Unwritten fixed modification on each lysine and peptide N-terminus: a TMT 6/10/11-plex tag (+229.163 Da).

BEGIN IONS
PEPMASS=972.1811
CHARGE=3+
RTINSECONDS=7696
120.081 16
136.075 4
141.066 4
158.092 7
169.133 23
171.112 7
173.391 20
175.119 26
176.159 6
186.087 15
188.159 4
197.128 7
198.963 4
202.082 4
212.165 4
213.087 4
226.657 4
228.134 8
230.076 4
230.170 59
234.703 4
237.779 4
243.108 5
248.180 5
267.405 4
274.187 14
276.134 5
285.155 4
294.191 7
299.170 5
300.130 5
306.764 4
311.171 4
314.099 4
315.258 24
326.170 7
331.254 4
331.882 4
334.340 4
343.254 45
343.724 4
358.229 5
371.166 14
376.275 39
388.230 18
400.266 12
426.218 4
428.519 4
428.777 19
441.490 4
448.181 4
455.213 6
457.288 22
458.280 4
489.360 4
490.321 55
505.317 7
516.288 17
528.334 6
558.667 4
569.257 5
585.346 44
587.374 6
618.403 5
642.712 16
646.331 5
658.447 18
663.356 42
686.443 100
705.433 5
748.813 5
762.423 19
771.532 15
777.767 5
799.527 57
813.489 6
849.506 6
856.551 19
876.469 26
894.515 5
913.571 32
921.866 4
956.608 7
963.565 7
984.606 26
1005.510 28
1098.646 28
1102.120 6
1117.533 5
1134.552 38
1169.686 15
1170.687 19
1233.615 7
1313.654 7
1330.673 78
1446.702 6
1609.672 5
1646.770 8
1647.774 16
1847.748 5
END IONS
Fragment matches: 175.119 y1 | 274.187 y2 | 388.230 y3 | 516.288 y4 | 663.356 y5 | 762.423 y6 | 876.469 y7 | 1005.510 y8 | 1134.552 y9 | 1233.615 y10 | 1330.673 y11 | 1646.770 y14 | 343.254 b1 | 490.321 b2 | 587.374 b3 | 686.443 b4 | 799.527 b5 | 856.551 b6 | 913.571 b7 | 984.606 b8 | 1098.646 b9 | 1169.686 b10 | 158.092 y1-NH3 | 646.331 y5-NH3 | 1117.533 y9-NH3 | 1313.654 y11-NH3 | 315.258 a1 | 658.447 a4 | 771.532 a5 | 956.608 a8 | 169.133 int. PV-CO | 171.112 int. LG | 186.087 int. AN | 197.128 int. PV | 202.082 int. SN | 213.087 int. DP | 228.134 int. LGG | 230.076 int. ND | 243.108 int. QN | 276.134 int. FQ | 285.155 int. NAV | 299.170 int. LGGA | 300.130 int. GGAN | 326.170 int. PVE | 455.213 int. PVEE | 569.257 int. PVEEN | 120.081 Imm-F | 230.170 cleaved tag | 1170.687 b10 iso1 | 1647.774 y14 iso1
Leading candidate: IFPVLGGANAVSNDPVEENVFQNVR
Chance of being right: 99%
PTMs: only the fixed ones
Theoretical neutral mass: 2913.5188 Da
Precursor mass error: +0.9 ppm
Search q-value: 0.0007
Protein: Anaphase-promoting complex subunit 2 (mr, Q9W1E5)
Protein positions: 14-38
Organism: Drosophila melanogaster
Measured neutral mass: 2913.521 Da
Residues whose order the peaks leave open: S12-D14

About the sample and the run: The sample material stems from Drosophila melanogaster. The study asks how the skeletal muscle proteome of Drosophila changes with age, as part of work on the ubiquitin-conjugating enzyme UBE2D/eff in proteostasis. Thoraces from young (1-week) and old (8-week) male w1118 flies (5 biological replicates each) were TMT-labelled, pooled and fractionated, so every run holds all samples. Experimental condition: run type: fraction series; strain: w1118; material: thorax (skeletal muscle), male; mixed conditions: age 1 week and 8 weeks; fraction: 7. Digestion enzyme: trypsin. The measurements used Orbitrap Fusion as the mass spectrometer and HCD for fragmentation.